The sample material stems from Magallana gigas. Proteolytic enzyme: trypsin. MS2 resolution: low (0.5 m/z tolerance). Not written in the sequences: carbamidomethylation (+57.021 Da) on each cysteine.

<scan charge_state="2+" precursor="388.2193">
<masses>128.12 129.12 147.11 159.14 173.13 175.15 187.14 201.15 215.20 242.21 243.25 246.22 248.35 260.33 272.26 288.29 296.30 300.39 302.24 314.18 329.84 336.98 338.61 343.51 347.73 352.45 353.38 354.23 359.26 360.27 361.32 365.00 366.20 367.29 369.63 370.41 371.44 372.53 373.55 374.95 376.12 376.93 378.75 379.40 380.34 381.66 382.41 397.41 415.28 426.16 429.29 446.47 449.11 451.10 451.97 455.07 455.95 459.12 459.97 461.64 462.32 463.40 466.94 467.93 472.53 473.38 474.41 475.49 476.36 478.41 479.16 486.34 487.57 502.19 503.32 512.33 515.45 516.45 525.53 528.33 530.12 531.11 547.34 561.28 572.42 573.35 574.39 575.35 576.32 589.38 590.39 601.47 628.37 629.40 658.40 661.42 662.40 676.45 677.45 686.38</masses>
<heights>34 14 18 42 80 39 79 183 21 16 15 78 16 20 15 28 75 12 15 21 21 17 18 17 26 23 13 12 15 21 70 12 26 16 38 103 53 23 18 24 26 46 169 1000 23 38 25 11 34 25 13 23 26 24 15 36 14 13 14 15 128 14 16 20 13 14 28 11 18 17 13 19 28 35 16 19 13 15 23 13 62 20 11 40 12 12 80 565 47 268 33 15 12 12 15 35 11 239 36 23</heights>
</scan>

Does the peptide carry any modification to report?
No.

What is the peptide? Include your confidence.
VTLTDAR [very high, 99%]

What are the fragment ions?
379.40: precursor-18^2 | 575.35: y5 | 676.45: y6 | 201.15: b2 | 462.32: y4 | 173.13: a2 | 246.22: y2 | 296.30: b3-18 | 361.32: y3 | 576.32: y5 iso1 | 175.15: y1 | 677.45: y6 iso1 | 415.28: b4 | 314.18: b3 | 463.40: y4 iso1

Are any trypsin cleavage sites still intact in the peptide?
Zero.

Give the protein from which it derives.
ER membrane protein complex subunit 7 beta-sandwich domain-containing protein (A0A8W8LBE1), residues 57 to 63 (other genes whose proteins hold it: 2).

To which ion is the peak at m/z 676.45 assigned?
m/z 676.45 is due to y6, that is, the last 6 residues (TLTDAR), charge 1+.